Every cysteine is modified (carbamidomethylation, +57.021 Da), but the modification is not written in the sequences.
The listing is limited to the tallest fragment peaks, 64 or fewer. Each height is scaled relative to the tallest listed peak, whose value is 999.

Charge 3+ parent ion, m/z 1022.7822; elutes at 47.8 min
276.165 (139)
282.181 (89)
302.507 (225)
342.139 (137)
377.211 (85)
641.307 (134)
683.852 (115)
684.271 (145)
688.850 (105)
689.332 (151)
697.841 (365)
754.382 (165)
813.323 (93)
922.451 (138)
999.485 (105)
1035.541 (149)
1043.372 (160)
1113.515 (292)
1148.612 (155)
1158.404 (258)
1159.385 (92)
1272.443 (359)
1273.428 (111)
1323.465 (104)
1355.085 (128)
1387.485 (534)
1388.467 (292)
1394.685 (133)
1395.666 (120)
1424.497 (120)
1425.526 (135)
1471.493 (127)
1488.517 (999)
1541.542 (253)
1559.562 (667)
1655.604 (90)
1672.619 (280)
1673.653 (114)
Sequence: ASSNPADEKVNPALLATDNDDDECM(+15.99)TTR, near certain, 99%
Elemental formula: C121H196N36O53S2 | Theoretical neutral mass: 3065.3190 Da | Mass error: +1.9 ppm | Share of listed intensity explained: 76% | Cleavages seen: 14 of 27 | From protein: Fatty acid synthase (A0A7M7H896) | Location: 983-1010 | Organism: Nasonia vitripennis | Measured neutral mass: 3065.325 Da
Annotated peaks:
276.165: y2
282.181: int. PAL
342.139: b4-H2O
377.211: y3
641.307: b13 2+
684.271: y5
688.850: b14-H2O 2+
689.332: b14-NH3 2+
697.841: b14 2+
754.382: b15 2+
813.323: y6
999.485: b10
1043.372: y8
1113.515: b11
1158.404: y9
1272.443: y10
1323.465: y11-CH4SO
1387.485: y11
1394.685: b14
1471.493: y12-NH3
1488.517: y12
1541.542: y13-H2O
1559.562: y13
1655.604: y14-NH3
1672.619: y14

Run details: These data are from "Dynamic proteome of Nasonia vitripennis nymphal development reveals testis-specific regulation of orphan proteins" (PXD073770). The sample was sourced from Nasonia vitripennis. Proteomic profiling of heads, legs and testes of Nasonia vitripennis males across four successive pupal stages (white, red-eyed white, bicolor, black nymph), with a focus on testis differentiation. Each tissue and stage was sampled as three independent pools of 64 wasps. For digestion, trypsin was used. The experiment used Q Exactive HF as its mass spectrometer.